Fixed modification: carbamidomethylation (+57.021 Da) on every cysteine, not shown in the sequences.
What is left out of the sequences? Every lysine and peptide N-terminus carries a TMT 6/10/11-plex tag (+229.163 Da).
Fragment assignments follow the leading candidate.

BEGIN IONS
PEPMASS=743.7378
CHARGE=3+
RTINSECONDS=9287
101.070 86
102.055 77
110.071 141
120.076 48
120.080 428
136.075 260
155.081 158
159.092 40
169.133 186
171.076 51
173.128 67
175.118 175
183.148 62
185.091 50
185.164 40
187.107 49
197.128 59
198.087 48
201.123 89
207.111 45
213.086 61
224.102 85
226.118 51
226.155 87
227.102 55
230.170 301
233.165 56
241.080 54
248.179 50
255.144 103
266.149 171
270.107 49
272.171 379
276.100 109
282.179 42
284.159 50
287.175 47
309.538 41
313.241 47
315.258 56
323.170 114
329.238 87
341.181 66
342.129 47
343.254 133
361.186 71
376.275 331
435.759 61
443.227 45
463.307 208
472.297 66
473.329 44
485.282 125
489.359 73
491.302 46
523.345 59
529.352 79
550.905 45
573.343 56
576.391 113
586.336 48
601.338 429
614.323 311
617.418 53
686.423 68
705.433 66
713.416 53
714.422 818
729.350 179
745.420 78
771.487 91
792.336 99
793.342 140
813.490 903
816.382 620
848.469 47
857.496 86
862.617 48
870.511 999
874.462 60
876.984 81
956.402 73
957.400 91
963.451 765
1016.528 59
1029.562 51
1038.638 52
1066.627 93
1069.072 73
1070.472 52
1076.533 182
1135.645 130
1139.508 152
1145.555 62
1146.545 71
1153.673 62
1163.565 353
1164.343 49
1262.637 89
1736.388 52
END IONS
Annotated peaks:
immonium E	102.055
immonium F	120.080
internal GP	155.081
internal PV-CO	169.133
internal SL-CO	173.128
y(1)	175.118
internal VS	187.107
internal PV	197.128
internal SL	201.123
cleaved tag	230.170
y(2)-NH3	255.144
internal PVS-H2O	266.149
y(2)	272.171
internal PVS	284.159
a(1)	315.258
internal GPVS	341.181
b(1)	343.254
b(2)	472.297
y(4)	485.282
a(3)	573.343
b(3)	601.338
y(5)	614.323
a(4)	686.423
b(4)	714.422
y(6)	729.350
b(5)	813.490
y(7)	816.382
b(6)	870.511
y(8)	963.451
a(8)	1038.638
b(8)	1066.627
y(9)	1076.533
b(9)-H2O	1135.645
y(10)-H2O	1145.555
y(10)-NH3	1146.545
b(9)	1153.673
y(10)	1163.565
y(11)	1262.637
Likeliest peptide: LEELVGPVSLFSDENVPR
Est. probability: 0.99
Other candidates: none close
Mods: only the fixed ones; Intensity explained: 66%; Order taken from the database: N15-V16

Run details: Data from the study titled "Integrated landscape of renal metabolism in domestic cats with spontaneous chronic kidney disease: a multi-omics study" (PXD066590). Organism: Felis catus. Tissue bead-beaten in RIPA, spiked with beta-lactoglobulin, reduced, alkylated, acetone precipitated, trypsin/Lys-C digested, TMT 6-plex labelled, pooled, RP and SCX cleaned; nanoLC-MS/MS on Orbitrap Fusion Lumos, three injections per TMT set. Recorded for this sample: material: kidney cortex. For digestion, trypsin was used. MS/MS acquired on Orbitrap Fusion Lumos.